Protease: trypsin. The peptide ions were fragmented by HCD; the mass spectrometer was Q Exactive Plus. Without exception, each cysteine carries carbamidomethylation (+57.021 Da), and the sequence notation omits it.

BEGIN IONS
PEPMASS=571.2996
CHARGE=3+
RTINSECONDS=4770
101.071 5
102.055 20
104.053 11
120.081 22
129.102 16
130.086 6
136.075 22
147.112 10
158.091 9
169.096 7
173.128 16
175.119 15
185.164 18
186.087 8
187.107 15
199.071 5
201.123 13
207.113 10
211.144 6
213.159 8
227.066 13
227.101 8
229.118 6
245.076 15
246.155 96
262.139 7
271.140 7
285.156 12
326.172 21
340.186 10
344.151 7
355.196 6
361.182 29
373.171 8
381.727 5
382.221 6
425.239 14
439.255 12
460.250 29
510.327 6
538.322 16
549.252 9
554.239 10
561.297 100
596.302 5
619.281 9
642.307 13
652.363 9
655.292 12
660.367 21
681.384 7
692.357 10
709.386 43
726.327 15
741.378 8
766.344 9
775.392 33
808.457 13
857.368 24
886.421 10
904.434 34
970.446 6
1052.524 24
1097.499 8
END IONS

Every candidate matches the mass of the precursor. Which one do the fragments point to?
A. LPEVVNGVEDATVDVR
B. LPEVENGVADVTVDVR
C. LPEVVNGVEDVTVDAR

Result: C, LPEVVNGVEDVTVDAR. Tally of matched b and y ions: 12 for A, 4 for B and 16 for C.

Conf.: fairly high, 95%
Peak annotations:
m/z 102.055: immonium E
m/z 158.091: y1-NH3
m/z 173.128: VT-CO internal
m/z 175.119: y1
m/z 201.123: VT internal
m/z 211.144: b2
m/z 227.066: ED-H2O internal
m/z 227.101: PE internal
m/z 229.118: EV internal
m/z 245.076: ED internal
m/z 246.155: y2
m/z 271.140: VNG internal
m/z 326.172: PEV internal
m/z 340.186: b3
m/z 361.182: y3
m/z 425.239: PEVV internal
m/z 439.255: b4
m/z 460.250: y4
m/z 510.327: a5
m/z 538.322: b5
m/z 561.297: y5
m/z 596.302: PEVVNG internal
m/z 652.363: b6
m/z 660.367: y6
m/z 692.357: b7-NH3
m/z 709.386: b7
m/z 775.392: y7
m/z 808.457: b8
m/z 886.421: y8-H2O
m/z 904.434: y8
m/z 1052.524: b10